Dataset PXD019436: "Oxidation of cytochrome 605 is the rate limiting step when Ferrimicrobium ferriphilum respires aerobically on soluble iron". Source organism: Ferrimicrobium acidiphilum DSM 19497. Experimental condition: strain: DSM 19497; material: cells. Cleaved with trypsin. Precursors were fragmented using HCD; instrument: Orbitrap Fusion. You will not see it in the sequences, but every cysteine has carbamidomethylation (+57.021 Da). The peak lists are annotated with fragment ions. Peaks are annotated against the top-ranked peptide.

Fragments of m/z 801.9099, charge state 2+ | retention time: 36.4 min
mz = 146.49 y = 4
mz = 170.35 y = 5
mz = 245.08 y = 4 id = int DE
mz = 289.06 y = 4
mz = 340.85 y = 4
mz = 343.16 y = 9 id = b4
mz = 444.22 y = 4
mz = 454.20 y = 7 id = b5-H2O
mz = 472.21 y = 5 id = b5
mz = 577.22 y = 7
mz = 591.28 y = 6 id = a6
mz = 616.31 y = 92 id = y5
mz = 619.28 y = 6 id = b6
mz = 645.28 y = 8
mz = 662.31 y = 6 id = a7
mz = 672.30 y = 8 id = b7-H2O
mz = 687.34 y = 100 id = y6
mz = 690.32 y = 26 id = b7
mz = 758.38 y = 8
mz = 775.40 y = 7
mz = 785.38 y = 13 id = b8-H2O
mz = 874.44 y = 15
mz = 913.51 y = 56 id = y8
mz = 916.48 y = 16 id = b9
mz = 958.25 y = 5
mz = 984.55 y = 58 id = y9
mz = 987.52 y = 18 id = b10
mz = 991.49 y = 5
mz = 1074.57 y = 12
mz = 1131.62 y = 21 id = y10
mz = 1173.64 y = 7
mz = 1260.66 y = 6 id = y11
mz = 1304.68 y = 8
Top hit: LGGDEFALLAPQTDR (confidence 90%)
Modified residues: none | Precursor mass error: +0.2 ppm | Intensity explained: 82% | Backbone bonds with an ion: 6 of 14 | Taxon: Ferrimicrobium acidiphilum | Neutral mass: 1601.805 Da | Order taken from the database: L1-D4, P11-R15